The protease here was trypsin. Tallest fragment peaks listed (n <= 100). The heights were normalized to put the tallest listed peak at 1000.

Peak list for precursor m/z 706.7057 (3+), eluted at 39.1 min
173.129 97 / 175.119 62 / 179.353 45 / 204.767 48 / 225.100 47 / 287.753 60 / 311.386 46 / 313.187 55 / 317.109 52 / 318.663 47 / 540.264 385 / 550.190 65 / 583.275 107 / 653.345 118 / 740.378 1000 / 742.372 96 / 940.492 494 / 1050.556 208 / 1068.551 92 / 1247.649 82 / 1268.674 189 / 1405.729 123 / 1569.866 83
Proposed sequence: GIDSNLIHSLQSISLSMFR
Certainty: 0.90
Other candidates: nothing close
Formula: C92H152N26O29S; Monoisotopic mass: 2117.0939 Da; Explained intensity: 83%; Cleavages seen: 8 of 18; Order not fixed by the main ion series: G1-I7, S9-L10, S12-I13, S16-F18
Peak assignments:
175.12 → y(1)
540.26 → y(4)
653.35 → y(5)
740.38 → y(6)
940.49 → y(8)
1068.55 → y(9)
1268.67 → y(11)
1405.73 → y(12)
1050.56 → b(10)
318.66 → y(5)-NH3^2+
583.28 → b(6)-NH3
1247.65 → b(12)-H2O
225.10 → HS internal
317.11 → DSN internal